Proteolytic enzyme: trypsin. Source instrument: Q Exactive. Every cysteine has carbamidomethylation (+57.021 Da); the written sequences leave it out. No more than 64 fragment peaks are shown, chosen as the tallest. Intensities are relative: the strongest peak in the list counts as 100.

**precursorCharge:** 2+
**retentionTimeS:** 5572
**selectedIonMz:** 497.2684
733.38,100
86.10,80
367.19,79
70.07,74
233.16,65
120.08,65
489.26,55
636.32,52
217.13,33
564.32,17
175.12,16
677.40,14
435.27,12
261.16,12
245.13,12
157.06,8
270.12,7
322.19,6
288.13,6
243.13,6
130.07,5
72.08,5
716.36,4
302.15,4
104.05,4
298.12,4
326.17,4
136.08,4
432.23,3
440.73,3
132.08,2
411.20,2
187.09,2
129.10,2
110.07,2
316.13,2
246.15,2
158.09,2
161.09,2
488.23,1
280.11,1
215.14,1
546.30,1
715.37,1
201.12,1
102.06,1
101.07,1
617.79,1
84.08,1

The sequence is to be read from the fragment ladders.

From precursor m/z 497.2684 and charge 2+, the neutral mass comes to 992.522 Da.

y ladder (C-terminus first), start = water + proton (19.018):
y1 175.12: +156.10 = R
y2 246.15: +71.03 = A
y3 432.23: +186.08 = W
y4 489.26: +57.03 = G
y5 636.32: +147.06 = F
y6 733.38: +97.06 = P
Last y -> MH+ (whole peptide): 260.15 = maybe F + L/I; order not shown

So far the sequence reads <gap 260.15>PFGWAR, with masses in place of the unread parts.

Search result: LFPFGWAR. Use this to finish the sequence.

LF weighs 260.152, for the gap of 260.15.
Peptide mass: 992.523 Da (calculated).

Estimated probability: 99%
Peak identities: y1 at 175.12, y2 at 246.15, y3 at 432.23, y4 at 489.26, y5 at 636.32, y6 at 733.38, y6^2 at 367.19, y7^2 at 440.73, b2 at 261.16, y1-NH3 at 158.09, y6-NH3 at 716.36, a2 at 233.16, int. FP-CO at 217.13, int. FP at 245.13, int. PFG at 302.15, int. PFGW at 488.23, immonium P at 70.07, immonium L/I at 86.10, immonium F at 120.08